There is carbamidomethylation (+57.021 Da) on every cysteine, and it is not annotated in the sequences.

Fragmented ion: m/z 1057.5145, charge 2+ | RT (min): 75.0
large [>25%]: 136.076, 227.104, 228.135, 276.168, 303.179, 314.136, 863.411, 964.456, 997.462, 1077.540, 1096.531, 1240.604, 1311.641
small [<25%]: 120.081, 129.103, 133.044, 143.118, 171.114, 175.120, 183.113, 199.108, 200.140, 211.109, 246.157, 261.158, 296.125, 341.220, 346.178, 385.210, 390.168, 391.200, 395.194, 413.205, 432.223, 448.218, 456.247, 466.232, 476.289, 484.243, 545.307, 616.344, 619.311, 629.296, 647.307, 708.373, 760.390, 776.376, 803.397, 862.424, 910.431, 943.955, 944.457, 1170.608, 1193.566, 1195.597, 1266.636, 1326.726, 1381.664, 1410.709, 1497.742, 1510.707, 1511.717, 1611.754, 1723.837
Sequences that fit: {"LNYPESVAYITSCALEGAR": "99%"}
PTMs: only the fixed ones
Chemical formula: C92H144N24O31S
Bond coverage: 16 of 18
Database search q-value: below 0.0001
Precursor neutral mass: 2113.014 Da
Order not fixed by the main ion series: L1-N2, P4-E5
Ions assigned: 133.044: imm. C(cam), 136.076: imm. Y, 143.118: VA-CO internal, 171.114: VA internal, 175.120: y_1, 199.108: PE-CO internal, 200.140: a_2, 211.109: b_2-NH3, 227.104: PE internal, 228.135: b_2, 246.157: y_2, 296.125: PES-H2O internal, 303.179: y_3, 314.136: PES internal, 390.168: YPE internal, 391.200: b_3, 413.205: PESV internal, 432.223: y_4, 484.243: PESVA internal, 545.307: y_5, 616.344: y_6, 647.307: PESVAY internal, 776.376: y_7, 803.397: b_7, 862.424: y_16++, 863.411: y_8, 943.955: y_17++, 944.457: y_17++ isotope, 964.456: y_9, 1077.540: y_10, 1240.604: y_11, 1311.641: y_12, 1410.709: y_13, 1497.742: y_14, 1723.837: y_16

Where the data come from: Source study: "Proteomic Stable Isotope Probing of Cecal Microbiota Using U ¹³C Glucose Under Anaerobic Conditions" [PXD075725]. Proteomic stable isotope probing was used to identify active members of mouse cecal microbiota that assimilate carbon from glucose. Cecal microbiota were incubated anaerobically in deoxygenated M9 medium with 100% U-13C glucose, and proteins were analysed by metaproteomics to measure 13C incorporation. Digestion was done with trypsin. Fragmentation was carried out by HCD, with Orbitrap Fusion Lumos as the instrument.